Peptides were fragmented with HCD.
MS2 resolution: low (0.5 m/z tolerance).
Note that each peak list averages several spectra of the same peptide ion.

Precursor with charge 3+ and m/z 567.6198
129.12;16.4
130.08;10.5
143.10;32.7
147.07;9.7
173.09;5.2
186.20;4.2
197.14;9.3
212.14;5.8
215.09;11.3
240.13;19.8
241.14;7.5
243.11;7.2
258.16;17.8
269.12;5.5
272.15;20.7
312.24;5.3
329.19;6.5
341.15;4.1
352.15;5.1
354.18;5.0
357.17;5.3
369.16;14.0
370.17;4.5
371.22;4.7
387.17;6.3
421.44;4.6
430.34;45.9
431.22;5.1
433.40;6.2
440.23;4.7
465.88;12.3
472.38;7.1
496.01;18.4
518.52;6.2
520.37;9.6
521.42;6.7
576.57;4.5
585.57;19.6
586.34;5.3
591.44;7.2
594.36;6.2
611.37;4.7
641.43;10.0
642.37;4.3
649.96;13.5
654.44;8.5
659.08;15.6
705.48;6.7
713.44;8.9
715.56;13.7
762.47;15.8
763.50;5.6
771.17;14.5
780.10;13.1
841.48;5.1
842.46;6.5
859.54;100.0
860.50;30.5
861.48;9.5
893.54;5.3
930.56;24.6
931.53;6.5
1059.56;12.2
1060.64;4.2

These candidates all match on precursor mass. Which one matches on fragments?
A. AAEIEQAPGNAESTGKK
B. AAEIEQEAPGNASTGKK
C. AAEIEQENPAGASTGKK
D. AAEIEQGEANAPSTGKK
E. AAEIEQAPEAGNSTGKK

Selected: B, AAEIEQEAPGNASTGKK.

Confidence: confident
Fragment assignments: y1+ = 147.07; y4+ = 433.40; y5+ = 520.37; y7+ = 705.48; y8+ = 762.47; y9+ = 859.54; y9++ = 430.34; y10+ = 930.56; y10++ = 465.88; y11+ = 1059.56; y12++ = 594.36; y13++ = 659.08; y14++ = 715.56; y15++ = 780.10; b2+ = 143.10; b3+ = 272.15; b8+ = 842.46; y1-H2O+ = 129.12; y2-NH3+ = 258.16; y9-H2O+ = 841.48; y12-H2O++ = 585.57; y13-H2O++ = 649.96; y8+ isotope = 763.50; y9+ isotope = 860.50; y10+ isotope = 931.53; y11+ isotope = 1060.64